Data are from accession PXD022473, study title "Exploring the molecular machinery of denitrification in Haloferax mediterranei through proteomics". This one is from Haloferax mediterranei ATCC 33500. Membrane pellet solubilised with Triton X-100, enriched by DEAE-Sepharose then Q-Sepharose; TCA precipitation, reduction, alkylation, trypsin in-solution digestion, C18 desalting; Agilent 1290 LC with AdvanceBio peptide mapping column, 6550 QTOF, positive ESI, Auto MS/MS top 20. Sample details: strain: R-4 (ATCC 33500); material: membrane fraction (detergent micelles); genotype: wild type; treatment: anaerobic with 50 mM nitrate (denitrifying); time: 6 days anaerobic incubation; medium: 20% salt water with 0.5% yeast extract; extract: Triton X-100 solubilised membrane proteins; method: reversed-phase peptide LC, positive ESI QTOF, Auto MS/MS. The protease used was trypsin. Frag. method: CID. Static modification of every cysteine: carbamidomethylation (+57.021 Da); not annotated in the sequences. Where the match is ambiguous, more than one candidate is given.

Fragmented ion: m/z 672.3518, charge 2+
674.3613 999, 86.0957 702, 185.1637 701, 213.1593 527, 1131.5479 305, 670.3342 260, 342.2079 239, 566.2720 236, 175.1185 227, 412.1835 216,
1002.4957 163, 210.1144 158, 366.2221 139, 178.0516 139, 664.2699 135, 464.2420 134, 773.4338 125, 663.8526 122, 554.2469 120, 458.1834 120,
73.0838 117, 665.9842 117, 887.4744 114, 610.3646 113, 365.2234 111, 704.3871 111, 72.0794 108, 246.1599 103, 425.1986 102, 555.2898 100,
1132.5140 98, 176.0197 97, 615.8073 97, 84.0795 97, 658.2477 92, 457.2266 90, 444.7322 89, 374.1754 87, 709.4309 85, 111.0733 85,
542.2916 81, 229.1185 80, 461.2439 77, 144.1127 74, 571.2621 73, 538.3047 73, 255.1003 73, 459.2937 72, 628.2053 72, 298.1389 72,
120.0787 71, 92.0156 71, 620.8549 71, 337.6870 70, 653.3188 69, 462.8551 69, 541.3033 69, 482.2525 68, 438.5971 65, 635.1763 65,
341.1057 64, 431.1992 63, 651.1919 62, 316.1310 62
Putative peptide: IVEDNVPM[+15.9949]AIAR (99%)
Mods: oxidation on M8 | Formula: C57H98N16O19S | Precursor error: -1.8 ppm | Share of listed intensity explained: 62% | Cleavages seen: 8 of 11 | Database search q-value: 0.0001 | Source protein: Uncharacterized protein (HFX_1950, I3R5Y6) | Position in protein: 107-118 | Taxon: Haloferax mediterranei | Precursor neutral mass: 1342.689 Da | Order not fixed by the main ion series: P7-I10
Fragment matches:
* 175.1185 = y1
* 246.1599 = y2
* 674.3613 = y6
* 337.6870 = y6++
* 773.4338 = y7
* 887.4744 = y8
* 1002.4957 = y9
* 1131.5479 = y10
* 566.2720 = y10++
* 615.8073 = y11++
* 213.1593 = b2
* 342.2079 = b3
* 457.2266 = b4
* 571.2621 = b5
* 670.3342 = b6
* 610.3646 = y6-CH4SO
* 709.4309 = y7-CH4SO
* 554.2469 = b5-NH3
* 653.3188 = b6-NH3
* 185.1637 = a2
* 663.8526 = prec-NH3++
* 229.1185 = internal VE
* 316.1310 = internal PM[+15.9949]A
* 458.1834 = internal VEDN
* 72.0794 = immonium V
* 86.0957 = immonium L/I